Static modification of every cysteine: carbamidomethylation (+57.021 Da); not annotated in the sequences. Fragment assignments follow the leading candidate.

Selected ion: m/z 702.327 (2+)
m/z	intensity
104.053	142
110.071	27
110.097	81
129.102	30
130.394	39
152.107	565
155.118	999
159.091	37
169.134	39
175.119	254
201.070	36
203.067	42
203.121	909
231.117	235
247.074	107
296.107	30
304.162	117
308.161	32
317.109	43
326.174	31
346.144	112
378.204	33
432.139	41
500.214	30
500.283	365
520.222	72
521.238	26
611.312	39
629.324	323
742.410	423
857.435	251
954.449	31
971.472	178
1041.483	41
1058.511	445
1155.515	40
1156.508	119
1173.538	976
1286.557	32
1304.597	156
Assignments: 175.119 y1, 304.162 y2, 500.283 y3, 629.324 y4, 742.410 y5, 857.435 y6, 971.472 y7, 1058.511 y8, 1173.538 y9, 231.117 b2, 346.144 b3, 611.312 y4-H2O, 954.449 y7-NH3, 1041.483 y8-NH3, 1156.508 y9-NH3, 1286.557 y10-H2O, 203.121 a2, 203.067 DS internal, 247.074 MD internal, 308.161 EK(cr)-H2O internal, 317.109 DSN internal, 326.174 EK(cr) internal, 432.139 DSND internal, 104.053 imm(M)
Putative peptide: VMDSNDLEK(cr)ER
How sure: almost certain
PTMs: crotonylation on K9; Matched intensity: 70%; Cleavages seen: 9 of 10; Protein: Large ribosomal subunit assembly factor BipA (bipA, P0A3B3); Neutral mass: 1402.639 Da; Residues the ladder does not order: V1-M2

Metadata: This sample is of Escherichia coli origin. Conditions of this sample: material: whole-cell protein; genotype: wild type; extract: crotonyl-lysine peptide enrichment. For digestion, trypsin was used. The instrument was Q Exactive, and the fragmentation method was HCD.